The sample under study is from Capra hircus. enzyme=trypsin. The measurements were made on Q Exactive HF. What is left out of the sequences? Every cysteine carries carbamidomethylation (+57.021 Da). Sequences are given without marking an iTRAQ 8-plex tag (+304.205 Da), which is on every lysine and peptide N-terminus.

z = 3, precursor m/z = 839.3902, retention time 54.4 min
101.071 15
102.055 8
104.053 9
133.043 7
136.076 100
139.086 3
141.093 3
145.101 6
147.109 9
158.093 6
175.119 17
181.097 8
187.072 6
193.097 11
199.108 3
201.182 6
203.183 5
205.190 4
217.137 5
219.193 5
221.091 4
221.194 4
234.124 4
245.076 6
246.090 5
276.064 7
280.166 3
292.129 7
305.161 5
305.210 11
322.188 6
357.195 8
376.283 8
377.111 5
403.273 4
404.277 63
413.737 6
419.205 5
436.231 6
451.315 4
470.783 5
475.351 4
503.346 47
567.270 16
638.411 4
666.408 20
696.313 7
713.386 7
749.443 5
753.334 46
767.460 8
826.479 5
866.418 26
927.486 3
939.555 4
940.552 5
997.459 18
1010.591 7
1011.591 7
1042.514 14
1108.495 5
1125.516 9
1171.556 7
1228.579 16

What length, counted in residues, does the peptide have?
Residues: 18.

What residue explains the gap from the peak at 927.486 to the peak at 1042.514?
The step is 115.028; aspartate (D) has residue mass 115.027 and matches it.

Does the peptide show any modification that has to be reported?
Negative.

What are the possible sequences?
VVYTCDEGYQMLGEMNFR
Conf.: firm, 99%
Other contenders: none

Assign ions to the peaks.
  101.07 immonium Q
  102.06 immonium E
  104.05 immonium M
  133.04 immonium C(cam)
  136.08 immonium Y
  158.09 y1-NH3
  175.12 y1
  187.07 EG internal
  193.10 GY-CO internal
  221.09 GY internal
  245.08 DE internal
  246.09 MN internal
  276.06 CD internal
  292.13 YQ internal
  305.16 y2-NH3
  305.21 whole tag
  322.19 y2
  376.28 a1
  377.11 TCD internal
  404.28 b1
  419.21 y3-NH3
  436.23 y3
  475.35 a2
  503.35 b2
  567.27 y4
  638.41 a3
  666.41 b3
  696.31 y5
  749.44 b4-H2O
  753.33 y6
  767.46 b4
  866.42 y7
  927.49 b5
  997.46 y8
  1042.51 b6
  1108.50 y9-NH3
  1125.52 y9
  1171.56 b7
  1228.58 b8